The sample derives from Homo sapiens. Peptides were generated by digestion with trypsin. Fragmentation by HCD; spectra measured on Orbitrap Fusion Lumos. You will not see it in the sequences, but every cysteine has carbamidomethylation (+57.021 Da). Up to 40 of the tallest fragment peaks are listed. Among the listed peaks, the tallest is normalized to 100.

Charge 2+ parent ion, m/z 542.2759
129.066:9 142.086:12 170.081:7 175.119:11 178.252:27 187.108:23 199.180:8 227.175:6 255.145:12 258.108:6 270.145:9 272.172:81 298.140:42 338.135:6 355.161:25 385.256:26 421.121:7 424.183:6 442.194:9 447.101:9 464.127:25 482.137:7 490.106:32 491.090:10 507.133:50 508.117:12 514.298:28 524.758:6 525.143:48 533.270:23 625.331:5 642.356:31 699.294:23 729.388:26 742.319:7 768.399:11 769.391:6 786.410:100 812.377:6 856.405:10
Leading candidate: not identified
Observed mass: 1082.537 Da